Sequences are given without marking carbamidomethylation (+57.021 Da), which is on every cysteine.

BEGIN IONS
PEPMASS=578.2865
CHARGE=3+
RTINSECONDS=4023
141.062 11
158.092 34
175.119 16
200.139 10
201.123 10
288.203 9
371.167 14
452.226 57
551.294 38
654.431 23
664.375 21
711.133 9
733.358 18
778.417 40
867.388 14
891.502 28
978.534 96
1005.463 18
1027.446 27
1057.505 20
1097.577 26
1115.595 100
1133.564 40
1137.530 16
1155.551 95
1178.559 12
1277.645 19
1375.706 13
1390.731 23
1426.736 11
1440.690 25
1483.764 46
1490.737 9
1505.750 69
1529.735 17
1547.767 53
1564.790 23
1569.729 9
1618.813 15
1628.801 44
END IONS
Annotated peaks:
ion	m/z
a2+	158.092
y1+	175.119
int SL	201.123
y3+	452.226
y4+	551.294
y5+	664.375
y6+	778.417
y7+	891.502
y8+	978.534
y9-H2O+	1097.577
y9+	1115.595
y11+	1375.706
y12-CH4SO+	1426.736
y13-CH4SO+	1483.764
y12+	1490.737
y13-H2O+	1529.735
y13+	1547.767
y14+	1618.813
Best hit: NAGDM(+15.99)IHSLNLVYNR, 99%
Molecular formula: C73H117N23O24S | Explained intensity: 53% | Source protein: ATP synthase subunit gamma (g.2178, A0A1B6EJI0) | Position in protein: 238-252

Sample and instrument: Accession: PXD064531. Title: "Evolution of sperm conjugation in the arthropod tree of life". Experimental condition: organism: Cuerna striata; material: spermatostyles (pooled from several males); extract: SDS-PAGE gel slice, in-gel tryptic digest; fraction: gel slice 2. Protease: trypsin. The instrument in this experiment was Orbitrap Fusion Lumos.